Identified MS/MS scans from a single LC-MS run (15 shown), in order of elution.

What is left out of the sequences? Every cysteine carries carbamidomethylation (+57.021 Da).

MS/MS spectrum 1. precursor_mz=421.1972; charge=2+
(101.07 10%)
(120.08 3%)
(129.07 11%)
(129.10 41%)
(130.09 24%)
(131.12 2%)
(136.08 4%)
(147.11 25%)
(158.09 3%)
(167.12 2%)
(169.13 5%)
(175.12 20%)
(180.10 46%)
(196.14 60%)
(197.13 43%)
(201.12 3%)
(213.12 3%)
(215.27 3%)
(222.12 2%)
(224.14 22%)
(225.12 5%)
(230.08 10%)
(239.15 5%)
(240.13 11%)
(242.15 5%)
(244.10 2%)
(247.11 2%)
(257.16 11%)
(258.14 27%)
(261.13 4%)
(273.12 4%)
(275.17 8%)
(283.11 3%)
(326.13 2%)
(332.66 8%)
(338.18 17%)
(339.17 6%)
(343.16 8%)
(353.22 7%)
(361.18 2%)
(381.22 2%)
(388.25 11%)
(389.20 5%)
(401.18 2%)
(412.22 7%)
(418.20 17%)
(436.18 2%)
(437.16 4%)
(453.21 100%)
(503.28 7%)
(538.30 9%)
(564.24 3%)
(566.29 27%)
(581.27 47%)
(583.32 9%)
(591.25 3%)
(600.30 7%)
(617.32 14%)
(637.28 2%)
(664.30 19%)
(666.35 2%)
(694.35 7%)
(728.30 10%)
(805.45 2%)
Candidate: IM(ox)YGADR
Confidence in the match: strong, 90%
Assignments:
mz,ion
175.12,y1
361.18,y3
418.20,y4
581.27,y5
728.30,y6
261.13,b2
158.09,y1-NH3
273.12,y2-NH3
401.18,y4-NH3
564.24,y5-NH3
664.30,y6-CH4SO
197.13,b2-CH4SO
389.20,precursor-CH4SO++
136.08,Y immonium

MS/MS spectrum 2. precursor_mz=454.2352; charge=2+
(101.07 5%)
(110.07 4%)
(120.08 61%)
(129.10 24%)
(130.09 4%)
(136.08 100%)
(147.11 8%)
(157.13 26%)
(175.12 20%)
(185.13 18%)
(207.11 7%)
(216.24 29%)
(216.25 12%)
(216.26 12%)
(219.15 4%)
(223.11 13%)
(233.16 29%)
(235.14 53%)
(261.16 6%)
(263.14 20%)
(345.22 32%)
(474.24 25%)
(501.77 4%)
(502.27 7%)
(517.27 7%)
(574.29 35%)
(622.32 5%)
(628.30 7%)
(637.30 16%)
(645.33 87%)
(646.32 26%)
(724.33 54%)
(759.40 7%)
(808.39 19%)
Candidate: VYAGGDAVR
Confidence in the match: very strong, 99%
Assignments:
mz,ion
175.12,y1
345.22,y3
517.27,y5
574.29,y6
645.33,y7
808.39,y8
263.14,b2
628.30,y7-NH3
235.14,a2
136.08,Y immonium

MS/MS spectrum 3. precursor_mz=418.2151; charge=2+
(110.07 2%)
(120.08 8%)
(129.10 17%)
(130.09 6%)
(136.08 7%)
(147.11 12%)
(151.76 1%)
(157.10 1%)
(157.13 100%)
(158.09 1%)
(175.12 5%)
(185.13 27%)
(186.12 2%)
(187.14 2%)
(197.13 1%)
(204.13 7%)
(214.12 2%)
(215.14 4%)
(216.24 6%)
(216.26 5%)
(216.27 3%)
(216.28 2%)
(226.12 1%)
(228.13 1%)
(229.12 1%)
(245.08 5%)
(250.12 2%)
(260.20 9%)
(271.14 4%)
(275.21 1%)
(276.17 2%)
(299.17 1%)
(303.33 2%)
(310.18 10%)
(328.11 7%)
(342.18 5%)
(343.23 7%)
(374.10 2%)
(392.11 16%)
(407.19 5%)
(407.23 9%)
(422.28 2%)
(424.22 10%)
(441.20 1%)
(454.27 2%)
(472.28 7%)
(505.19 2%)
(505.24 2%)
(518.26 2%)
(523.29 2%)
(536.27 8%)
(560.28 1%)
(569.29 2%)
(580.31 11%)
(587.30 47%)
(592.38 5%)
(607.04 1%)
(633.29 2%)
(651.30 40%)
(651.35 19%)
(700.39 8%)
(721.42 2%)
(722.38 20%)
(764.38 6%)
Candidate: ALDEM(ox)LK
Confidence in the match: very strong, 99%
Assignments:
mz,ion
147.11,y1
260.20,y2
407.23,y3
536.27,y4
651.30,y5
764.38,y6
185.13,b2
129.10,y1-H2O
130.09,y1-NH3
343.23,y3-CH4SO
472.28,y4-CH4SO
518.26,y4-H2O
587.30,y5-CH4SO
633.29,y5-H2O
700.39,y6-CH4SO
157.13,a2
229.12,int LD
245.08,int DE
374.10,int DEM(ox)-H2O
392.11,int DEM(ox)
505.19,int LDEM(ox)

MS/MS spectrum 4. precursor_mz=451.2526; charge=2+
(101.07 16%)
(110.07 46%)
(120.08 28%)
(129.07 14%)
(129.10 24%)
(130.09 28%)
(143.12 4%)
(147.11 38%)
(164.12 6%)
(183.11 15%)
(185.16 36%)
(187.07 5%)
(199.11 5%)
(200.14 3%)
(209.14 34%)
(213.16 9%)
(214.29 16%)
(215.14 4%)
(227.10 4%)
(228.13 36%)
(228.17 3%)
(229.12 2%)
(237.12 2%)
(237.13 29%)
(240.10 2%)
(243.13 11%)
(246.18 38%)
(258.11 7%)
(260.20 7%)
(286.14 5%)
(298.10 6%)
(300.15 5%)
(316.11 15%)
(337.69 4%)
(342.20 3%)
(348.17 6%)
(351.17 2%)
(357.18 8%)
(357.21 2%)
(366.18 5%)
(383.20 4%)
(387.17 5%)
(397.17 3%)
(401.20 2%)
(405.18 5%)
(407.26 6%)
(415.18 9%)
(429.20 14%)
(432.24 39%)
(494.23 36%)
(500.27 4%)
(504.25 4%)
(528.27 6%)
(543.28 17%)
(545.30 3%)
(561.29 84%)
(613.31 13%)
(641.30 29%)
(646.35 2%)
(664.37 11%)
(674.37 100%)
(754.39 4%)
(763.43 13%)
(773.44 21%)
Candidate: GAVIEGEVK
Confidence in the match: very strong, 99%
Assignments:
mz,ion
147.11,y1
246.18,y2
432.24,y4
561.29,y5
674.37,y6
337.69,y6++
773.44,y7
129.07,b2
228.13,b3
129.10,y1-H2O
130.09,y1-NH3
228.17,y2-H2O
357.21,y3-H2O
543.28,y5-H2O
101.07,a2
200.14,a3
185.16,int VI-CO
187.07,int EG
213.16,int VI
215.14,int IE-CO
229.12,int EV
243.13,int IE
286.14,int GEV
298.10,int EGE-H2O
300.15,int IEG
316.11,int EGE
342.20,int VIE
415.18,int EGEV
429.20,int IEGE
Likely co-fragmented peptide: HVEQFIK (2+), giving b2 237.13, y2 260.20, b3 366.18, y3 407.26, b4 494.23, b5 641.30, y5 664.37, b6 754.39, y6 763.43

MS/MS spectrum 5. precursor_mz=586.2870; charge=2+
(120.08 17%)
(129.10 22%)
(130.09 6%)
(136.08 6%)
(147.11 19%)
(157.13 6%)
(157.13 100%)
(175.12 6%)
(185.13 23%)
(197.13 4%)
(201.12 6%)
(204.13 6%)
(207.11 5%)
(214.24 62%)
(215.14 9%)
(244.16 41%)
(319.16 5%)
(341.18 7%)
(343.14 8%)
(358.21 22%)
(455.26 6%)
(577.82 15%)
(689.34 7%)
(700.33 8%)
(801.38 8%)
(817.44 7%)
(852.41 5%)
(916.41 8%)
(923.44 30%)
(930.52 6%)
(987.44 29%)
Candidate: AIADTGSM(ox)YVK
Confidence in the match: very strong, 99%
Assignments:
mz,ion
147.11,y1
700.33,y6
801.38,y7
916.41,y8
987.44,y9
185.13,b2
129.10,y1-H2O
130.09,y1-NH3
852.41,y8-CH4SO
923.44,y9-CH4SO
157.13,a2
136.08,Y immonium

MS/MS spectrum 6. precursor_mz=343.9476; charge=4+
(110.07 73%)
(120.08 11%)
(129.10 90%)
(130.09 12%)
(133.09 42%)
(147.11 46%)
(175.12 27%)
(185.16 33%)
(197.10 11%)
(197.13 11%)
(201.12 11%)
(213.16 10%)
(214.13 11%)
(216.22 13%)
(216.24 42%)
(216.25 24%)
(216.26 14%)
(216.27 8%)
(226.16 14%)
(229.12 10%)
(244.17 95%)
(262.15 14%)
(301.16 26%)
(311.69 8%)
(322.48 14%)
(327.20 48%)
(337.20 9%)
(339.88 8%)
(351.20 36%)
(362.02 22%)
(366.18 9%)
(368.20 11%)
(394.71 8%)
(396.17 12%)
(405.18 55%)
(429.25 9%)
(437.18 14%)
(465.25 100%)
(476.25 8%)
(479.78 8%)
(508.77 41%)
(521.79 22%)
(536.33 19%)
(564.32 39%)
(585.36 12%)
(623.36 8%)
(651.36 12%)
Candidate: SGRPGPVHIDIPK
Confidence in the match: very strong, 99%
Assignments:
mz,ion
147.11,y1
244.17,y2
585.36,y5
429.25,y12+++
301.16,b3
651.36,b7
394.71,b8++
508.77,b10++
129.10,y1-H2O
130.09,y1-NH3
226.16,y2-H2O
623.36,a7
366.18,int HID
368.20,int GRPG
110.07,H immonium

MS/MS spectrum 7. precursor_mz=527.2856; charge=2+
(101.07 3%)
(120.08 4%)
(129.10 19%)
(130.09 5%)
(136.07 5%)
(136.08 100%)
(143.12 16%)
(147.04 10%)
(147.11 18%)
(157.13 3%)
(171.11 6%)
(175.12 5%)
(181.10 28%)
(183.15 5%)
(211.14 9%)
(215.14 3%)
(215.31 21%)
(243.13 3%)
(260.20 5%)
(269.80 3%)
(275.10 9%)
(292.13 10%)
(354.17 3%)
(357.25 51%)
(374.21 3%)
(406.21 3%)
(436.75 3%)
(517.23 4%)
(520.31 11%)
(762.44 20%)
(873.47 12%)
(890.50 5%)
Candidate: YQELYPLK
Confidence in the match: very strong, 99%
Assignments:
mz,ion
147.11,y1
260.20,y2
357.25,y3
520.31,y4
762.44,y6
890.50,y7
292.13,b2
129.10,y1-H2O
130.09,y1-NH3
873.47,y7-NH3
436.75,y7-H2O++
275.10,b2-NH3
517.23,b4-NH3
183.15,int PL-CO
211.14,int PL
215.14,int EL-CO
243.13,int EL
374.21,int LYP
101.07,Q immonium
136.08,Y immonium

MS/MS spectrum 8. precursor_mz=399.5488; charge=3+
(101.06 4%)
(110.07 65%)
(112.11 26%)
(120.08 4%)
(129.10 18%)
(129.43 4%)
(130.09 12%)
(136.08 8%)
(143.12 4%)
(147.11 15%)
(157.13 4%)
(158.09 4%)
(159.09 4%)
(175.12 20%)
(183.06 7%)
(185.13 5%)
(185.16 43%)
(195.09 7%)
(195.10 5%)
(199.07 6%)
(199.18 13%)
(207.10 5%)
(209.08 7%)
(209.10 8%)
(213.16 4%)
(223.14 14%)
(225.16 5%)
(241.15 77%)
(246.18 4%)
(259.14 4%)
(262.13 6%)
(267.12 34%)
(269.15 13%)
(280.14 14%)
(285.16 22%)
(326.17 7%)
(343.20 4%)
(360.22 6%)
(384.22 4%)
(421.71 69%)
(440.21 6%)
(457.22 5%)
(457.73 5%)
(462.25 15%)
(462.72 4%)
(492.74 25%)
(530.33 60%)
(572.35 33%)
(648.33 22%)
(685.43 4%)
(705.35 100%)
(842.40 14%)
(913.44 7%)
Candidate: VIAAHGWWTR
Confidence in the match: very strong, 99%
Assignments:
mz,ion
175.12,y1
462.25,y3
648.33,y4
705.35,y5
842.40,y6
421.71,y6++
913.44,y7
457.22,y7++
492.74,y8++
213.16,b2
158.09,y1-NH3
259.14,y2-NH3
185.16,a2
157.13,int IA-CO
185.13,int IA
195.09,int HG
209.10,int AH
280.14,int AAH
110.07,H immonium
159.09,W immonium
457.73,y7++ iso1

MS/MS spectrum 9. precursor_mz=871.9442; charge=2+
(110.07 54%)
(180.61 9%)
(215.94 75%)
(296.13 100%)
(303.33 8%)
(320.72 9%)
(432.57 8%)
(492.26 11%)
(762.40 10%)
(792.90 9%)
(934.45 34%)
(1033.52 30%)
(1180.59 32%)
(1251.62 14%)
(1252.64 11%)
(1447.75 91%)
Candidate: TGHPVAFVGDVVGTGSSR
Confidence in the match: strong, 90%
Assignments:
mz,ion
762.40,y8
934.45,y10
1033.52,y11
1180.59,y12
1251.62,y13
1447.75,y15
792.90,y16++
296.13,b3
492.26,b5
110.07,H immonium

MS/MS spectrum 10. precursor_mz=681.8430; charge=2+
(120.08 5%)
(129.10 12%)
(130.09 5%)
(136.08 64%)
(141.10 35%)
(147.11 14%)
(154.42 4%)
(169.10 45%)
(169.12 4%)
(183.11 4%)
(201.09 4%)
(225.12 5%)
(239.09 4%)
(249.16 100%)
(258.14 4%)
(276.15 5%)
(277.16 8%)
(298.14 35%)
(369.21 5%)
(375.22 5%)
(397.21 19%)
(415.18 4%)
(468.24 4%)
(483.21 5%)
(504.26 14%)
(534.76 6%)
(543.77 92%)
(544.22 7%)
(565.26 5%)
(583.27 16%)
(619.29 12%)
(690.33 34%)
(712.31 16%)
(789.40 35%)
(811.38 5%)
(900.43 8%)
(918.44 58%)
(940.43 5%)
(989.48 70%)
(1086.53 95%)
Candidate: YIPAEVADEVEK
Confidence in the match: very strong, 99%
Assignments:
mz,ion
147.11,y1
276.15,y2
375.22,y3
504.26,y4
619.29,y5
690.33,y6
789.40,y7
918.44,y8
989.48,y9
1086.53,y10
543.77,y10++
277.16,b2
129.10,y1-H2O
130.09,y1-NH3
258.14,y2-H2O
900.43,y8-H2O
534.76,y10-H2O++
249.16,a2
141.10,int PA-CO
169.10,int PA
201.09,int AE
298.14,int PAE
397.21,int PAEV
415.18,int EVAD
468.24,int PAEVA
583.27,int PAEVAD
136.08,Y immonium

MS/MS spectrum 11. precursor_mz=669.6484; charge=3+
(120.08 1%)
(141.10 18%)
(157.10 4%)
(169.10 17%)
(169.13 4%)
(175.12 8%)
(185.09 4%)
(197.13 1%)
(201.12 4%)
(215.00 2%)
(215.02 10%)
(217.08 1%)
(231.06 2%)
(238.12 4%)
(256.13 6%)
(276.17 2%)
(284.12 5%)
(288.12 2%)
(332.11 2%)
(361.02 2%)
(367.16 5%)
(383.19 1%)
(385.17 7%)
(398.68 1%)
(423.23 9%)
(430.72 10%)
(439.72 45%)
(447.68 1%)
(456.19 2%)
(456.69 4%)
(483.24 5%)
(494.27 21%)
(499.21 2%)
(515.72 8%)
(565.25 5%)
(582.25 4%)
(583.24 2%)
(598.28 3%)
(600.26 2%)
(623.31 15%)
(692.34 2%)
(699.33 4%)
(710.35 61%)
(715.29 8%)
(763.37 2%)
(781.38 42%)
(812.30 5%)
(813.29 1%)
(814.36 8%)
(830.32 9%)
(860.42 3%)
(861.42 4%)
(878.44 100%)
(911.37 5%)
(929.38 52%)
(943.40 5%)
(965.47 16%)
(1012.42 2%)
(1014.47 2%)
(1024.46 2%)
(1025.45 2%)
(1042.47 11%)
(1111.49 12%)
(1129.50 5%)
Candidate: VPGETNTDDLSPASEAFTR
Confidence in the match: very strong, 99%
Assignments:
mz,ion
175.12,y1
276.17,y2
423.23,y3
494.27,y4
623.31,y5
710.35,y6
781.38,y7
878.44,y8
439.72,y8++
965.47,y9
483.24,y9++
197.13,b2
383.19,b4
598.28,b6
699.33,b7
814.36,b8
929.38,b9
1042.47,b10
1129.50,b11
692.34,y6-H2O
763.37,y7-H2O
860.42,y8-H2O
861.42,y8-NH3
430.72,y8-H2O++
911.37,b9-H2O
1024.46,b10-H2O
1025.45,b10-NH3
1111.49,b11-H2O
169.13,a2
1014.47,a10
141.10,int PA-CO
157.10,int SP-CO
169.10,int PA
185.09,int SP
201.12,int LS
217.08,int TD
231.06,int DD
238.12,int SPA-H2O
256.13,int SPA
284.12,int PGE
288.12,int GET
332.11,int TDD
385.17,int PGET
499.21,int PGETN
600.26,int PGETNT
120.08,F immonium

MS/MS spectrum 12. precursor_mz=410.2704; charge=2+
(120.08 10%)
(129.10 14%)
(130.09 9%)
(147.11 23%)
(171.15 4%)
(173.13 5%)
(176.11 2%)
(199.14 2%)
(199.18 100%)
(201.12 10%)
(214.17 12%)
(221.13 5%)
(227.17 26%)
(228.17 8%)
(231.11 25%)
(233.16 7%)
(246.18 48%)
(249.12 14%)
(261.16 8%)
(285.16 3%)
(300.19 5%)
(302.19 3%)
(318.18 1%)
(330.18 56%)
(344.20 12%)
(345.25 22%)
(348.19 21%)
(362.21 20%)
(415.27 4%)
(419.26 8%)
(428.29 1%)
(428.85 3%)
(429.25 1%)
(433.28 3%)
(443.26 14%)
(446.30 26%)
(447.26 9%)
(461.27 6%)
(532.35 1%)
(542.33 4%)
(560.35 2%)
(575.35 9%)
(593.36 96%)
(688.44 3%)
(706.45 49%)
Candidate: ILFTVVK
Confidence in the match: very strong, 99%
Assignments:
mz,ion
147.11,y1
246.18,y2
345.25,y3
446.30,y4
593.36,y5
706.45,y6
227.17,b2
129.10,y1-H2O
130.09,y1-NH3
228.17,y2-H2O
428.29,y4-H2O
575.35,y5-H2O
688.44,y6-H2O
199.18,a2
171.15,int VV-CO
173.13,int TV-CO
199.14,int VV
201.12,int TV
221.13,int FT-CO
231.11,int FT-H2O
233.16,int LF-CO
249.12,int FT
261.16,int LF
300.19,int TVV
330.18,int FTV-H2O
344.20,int LFT-H2O
348.19,int FTV
362.21,int LFT
447.26,int FTVV
461.27,int LFTV
120.08,F immonium

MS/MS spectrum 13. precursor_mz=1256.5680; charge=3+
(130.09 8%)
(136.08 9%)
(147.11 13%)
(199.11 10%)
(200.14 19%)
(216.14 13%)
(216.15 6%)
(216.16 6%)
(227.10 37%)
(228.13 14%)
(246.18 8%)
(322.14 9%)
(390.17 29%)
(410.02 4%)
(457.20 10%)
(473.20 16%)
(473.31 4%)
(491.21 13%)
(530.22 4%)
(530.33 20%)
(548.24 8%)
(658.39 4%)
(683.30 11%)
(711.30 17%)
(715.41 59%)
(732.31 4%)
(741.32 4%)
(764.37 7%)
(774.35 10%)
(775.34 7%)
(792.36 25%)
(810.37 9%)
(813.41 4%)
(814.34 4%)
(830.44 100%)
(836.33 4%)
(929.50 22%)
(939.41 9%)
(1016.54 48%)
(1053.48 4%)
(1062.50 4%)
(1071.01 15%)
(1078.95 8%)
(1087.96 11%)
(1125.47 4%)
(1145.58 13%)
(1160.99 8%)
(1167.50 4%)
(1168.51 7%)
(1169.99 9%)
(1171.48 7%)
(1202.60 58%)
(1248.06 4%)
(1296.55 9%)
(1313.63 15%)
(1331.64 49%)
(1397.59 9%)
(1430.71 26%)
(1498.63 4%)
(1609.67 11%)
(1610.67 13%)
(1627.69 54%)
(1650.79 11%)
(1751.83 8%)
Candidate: NLDNPTHPYDETTEPEYTGYVEGESVDGQGNIVK
Confidence in the match: very strong, 99%
Assignments:
mz,ion
147.11,y1
246.18,y2
473.31,y4
530.33,y5
658.39,y6
715.41,y7
830.44,y8
929.50,y9
1016.54,y10
1145.58,y11
1202.60,y12
1331.64,y13
1430.71,y14
1650.79,y16
1751.83,y17
1071.01,y20++
228.13,b2
457.20,b4
792.36,b7
1167.50,b10
1296.55,b11
1397.59,b12
1498.63,b13
1627.69,b14
814.34,b14++
1087.96,b19++
130.09,y1-NH3
813.41,y8-NH3
1313.63,y13-H2O
774.35,b7-H2O
775.34,b7-NH3
741.32,b13-NH3++
1609.67,b14-H2O
1610.67,b14-NH3
1078.95,b19-H2O++
200.14,a2
764.37,a7
199.11,int PT
227.10,int EP
322.14,int YTG
390.17,int PEY
491.21,int PEYT
548.24,int PEYTG
711.30,int PEYTGY
136.08,Y immonium

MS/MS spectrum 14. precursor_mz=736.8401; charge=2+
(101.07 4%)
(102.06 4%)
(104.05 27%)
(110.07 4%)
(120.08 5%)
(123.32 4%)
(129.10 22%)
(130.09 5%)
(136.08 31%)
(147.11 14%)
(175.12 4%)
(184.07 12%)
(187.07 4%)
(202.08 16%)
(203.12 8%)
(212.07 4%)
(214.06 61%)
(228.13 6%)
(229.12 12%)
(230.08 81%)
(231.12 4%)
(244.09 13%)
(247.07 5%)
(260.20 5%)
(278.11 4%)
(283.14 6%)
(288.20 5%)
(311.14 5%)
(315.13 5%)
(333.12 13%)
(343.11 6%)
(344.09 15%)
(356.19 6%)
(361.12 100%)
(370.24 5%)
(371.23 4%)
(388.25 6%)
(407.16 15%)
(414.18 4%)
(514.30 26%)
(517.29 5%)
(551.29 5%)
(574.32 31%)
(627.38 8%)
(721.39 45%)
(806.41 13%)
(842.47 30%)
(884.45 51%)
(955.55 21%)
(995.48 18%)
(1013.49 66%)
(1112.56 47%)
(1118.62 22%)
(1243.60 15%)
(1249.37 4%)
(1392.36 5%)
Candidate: NDMVEYFGEQLK
Confidence in the match: very strong, 99%
Assignments:
mz,ion
147.11,y1
260.20,y2
388.25,y3
517.29,y4
574.32,y5
721.39,y6
884.45,y7
1013.49,y8
1112.56,y9
1243.60,y10
230.08,b2
361.12,b3
129.10,y1-H2O
130.09,y1-NH3
370.24,y3-H2O
371.23,y3-NH3
995.48,y8-H2O
212.07,b2-H2O
343.11,b3-H2O
344.09,b3-NH3
202.08,a2
333.12,a3
187.07,int GE
203.12,int MV-CO
229.12,int VE
231.12,int MV
247.07,int DM
283.14,int YF-CO
311.14,int YF
315.13,int GEQ
101.07,Q immonium
102.06,E immonium
104.05,M immonium
120.08,F immonium
136.08,Y immonium

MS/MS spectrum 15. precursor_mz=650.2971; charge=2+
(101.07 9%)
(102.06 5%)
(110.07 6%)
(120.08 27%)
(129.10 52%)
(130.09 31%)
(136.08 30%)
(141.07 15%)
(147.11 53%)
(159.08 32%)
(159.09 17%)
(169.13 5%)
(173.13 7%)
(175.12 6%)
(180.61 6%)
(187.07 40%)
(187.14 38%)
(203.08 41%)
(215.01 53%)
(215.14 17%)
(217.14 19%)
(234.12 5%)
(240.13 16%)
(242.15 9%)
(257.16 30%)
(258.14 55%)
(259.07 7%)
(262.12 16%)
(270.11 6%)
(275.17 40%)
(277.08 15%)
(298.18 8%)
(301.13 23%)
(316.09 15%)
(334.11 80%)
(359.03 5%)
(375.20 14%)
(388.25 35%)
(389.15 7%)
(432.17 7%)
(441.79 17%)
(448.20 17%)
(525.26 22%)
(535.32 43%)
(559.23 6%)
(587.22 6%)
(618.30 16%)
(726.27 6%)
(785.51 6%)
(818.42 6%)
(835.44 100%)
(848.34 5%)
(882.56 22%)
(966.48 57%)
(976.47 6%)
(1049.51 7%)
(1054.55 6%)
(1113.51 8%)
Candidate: GEM(ox)MWNFLQK
Confidence in the match: very strong, 99%
Assignments:
mz,ion
147.11,y1
275.17,y2
388.25,y3
535.32,y4
835.44,y6
966.48,y7
187.07,b2
334.11,b3
129.10,y1-H2O
130.09,y1-NH3
257.16,y2-H2O
258.14,y2-NH3
818.42,y6-NH3
270.11,b3-CH4SO
316.09,b3-H2O
587.22,b5-CH4SO
848.34,b7-CH4SO
159.08,a2
618.30,precursor-CH4SO++
234.12,int NF-CO
242.15,int LQ
259.07,int EM(ox)-H2O
262.12,int NF
277.08,int EM(ox)
301.13,int WN
375.20,int NFL
432.17,int MWN
448.20,int WNF
101.07,Q immonium
102.06,E immonium
120.08,F immonium
159.09,W immonium

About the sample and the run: Species of origin: Nautilia sp. PV-1. Cells lysed in Laemmli buffer with sonication and urea, SDS-PAGE gel bands trypsin-digested, peptides desalted on a precolumn and separated on a 75 µm nano column; label-free spectral counting on Q Exactive HF with nanoelectrospray. Recorded for this sample: strain: PV-1; material: cells; genome: NZ_CP026530. For digestion, trypsin was used. Acquisition instrument: Q Exactive HF.